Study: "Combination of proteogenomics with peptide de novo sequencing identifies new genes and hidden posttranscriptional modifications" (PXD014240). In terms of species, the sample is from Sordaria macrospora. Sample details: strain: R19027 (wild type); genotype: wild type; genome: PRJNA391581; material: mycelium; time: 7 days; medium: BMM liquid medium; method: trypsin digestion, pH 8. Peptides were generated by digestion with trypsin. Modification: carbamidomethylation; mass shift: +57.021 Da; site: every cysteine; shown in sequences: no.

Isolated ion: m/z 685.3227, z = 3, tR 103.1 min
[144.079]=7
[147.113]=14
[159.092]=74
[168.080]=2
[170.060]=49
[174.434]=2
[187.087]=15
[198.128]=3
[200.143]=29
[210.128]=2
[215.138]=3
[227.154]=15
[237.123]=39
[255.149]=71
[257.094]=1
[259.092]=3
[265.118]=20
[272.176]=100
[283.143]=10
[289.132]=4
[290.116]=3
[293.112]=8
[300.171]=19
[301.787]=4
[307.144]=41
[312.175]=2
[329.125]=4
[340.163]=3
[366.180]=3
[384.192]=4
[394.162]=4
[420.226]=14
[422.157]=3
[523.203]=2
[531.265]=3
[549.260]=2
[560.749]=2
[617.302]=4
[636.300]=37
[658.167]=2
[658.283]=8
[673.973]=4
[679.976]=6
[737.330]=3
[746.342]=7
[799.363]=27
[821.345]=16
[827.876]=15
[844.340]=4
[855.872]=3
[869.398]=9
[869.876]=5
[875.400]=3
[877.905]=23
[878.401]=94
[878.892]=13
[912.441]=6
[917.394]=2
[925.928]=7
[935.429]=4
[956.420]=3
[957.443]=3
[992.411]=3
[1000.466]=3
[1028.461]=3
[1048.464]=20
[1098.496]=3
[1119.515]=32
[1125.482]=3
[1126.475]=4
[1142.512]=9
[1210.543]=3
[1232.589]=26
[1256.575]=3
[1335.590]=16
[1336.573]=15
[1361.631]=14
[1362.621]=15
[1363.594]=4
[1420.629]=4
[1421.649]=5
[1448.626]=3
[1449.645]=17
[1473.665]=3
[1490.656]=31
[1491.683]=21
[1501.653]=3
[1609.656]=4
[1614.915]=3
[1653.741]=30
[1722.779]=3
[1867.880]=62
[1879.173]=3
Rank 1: WLTYEELANLYSELCK, carrying a sodium ion in place of a proton (+21.982 Da) at an undetermined site (good)
Species: Sordaria macrospora
Measured neutral mass: 2052.946 Da
What each peak is: y1 147.113 | imm(W) 159.092 | LT internal 215.138 | TY-CO internal 237.123 | TY internal 265.118 | a2 272.176 | y2-H2O 289.132 | y2-NH3 290.116 | YE internal 293.112 | b2 300.171 | y2 307.144 | TYE internal 394.162 | y3 420.226 | y4-H2O 531.265 | y4 549.260 | y5 636.300 | y12-NH3++ 737.330 | y6 799.363 | b6 844.340 | y14-NH3++ 869.398 | y14++ 877.905 | y7 912.441 | y15-NH3++ 925.928 | b7 957.443 | a8 1000.466 | b8 1028.461 | b9-NH3 1125.482 | b9 1142.512 | y11 1361.631 | y12-NH3 1473.665 | y12 1490.656 | y13 1653.741 | y15 1867.880